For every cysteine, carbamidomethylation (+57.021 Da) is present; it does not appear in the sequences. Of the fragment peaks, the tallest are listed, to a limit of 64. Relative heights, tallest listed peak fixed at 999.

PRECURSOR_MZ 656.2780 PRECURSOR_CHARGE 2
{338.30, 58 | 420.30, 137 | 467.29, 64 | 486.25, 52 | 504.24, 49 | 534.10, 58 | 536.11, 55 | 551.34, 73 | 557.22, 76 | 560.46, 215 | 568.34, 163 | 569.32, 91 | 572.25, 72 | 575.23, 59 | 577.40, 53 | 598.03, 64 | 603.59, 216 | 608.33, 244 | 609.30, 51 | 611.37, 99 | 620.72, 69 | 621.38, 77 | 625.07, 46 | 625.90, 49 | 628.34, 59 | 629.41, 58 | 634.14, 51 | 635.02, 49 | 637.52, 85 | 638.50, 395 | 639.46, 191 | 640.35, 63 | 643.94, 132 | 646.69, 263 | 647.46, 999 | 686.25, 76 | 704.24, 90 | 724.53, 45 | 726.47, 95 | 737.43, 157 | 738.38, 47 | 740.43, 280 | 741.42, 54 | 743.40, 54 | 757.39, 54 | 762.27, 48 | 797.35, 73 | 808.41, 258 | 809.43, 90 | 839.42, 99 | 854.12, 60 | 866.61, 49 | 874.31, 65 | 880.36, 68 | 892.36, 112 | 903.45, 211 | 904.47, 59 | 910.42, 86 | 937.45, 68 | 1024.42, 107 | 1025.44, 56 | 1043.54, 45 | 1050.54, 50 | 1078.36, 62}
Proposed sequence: GTESEAEGMWSK
Certainty: 99%
Modified residues: none; Chemical formula: C54H82N14O22S; Calculated monoisotopic mass: 1310.5449 Da; Error: -2.6 ppm; Explained intensity: 44%; Measured neutral mass: 1310.541 Da; Order not fixed by the main ion series: G1-E3, S11-K12
Ion assignments: y3 420.30 | b5-H2O 486.25 | b5 504.24 | y4 551.34 | b6-H2O 557.22 | y10-H2O^2 568.34 | b6 575.23 | y5 608.33 | y5+i 609.30 | precursor-H2O^2 647.46 | b7-H2O 686.25 | b7 704.24 | y6 737.43 | y6+i 738.38 | b8-H2O 743.40 | y7 808.41 | y7+i 809.43 | b9-H2O 874.31 | b9 892.36 | y8 937.45 | y9 1024.42 | y9+i 1025.44 | b10 1078.36

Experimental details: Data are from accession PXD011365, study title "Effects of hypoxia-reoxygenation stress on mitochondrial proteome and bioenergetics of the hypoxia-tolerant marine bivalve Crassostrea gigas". In terms of species, the sample is from Magallana gigas. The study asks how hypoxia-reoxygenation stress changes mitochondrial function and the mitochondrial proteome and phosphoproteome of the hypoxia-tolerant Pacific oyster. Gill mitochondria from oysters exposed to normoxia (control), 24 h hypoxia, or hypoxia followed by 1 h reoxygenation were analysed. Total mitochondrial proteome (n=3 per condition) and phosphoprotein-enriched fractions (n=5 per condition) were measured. Conditions of this sample: material: gill mitochondria; extract: phosphoprotein-enriched mitochondrial proteins. The proteins were cleaved with trypsin. Fragment masses are of low resolution, good to about 0.5 m/z.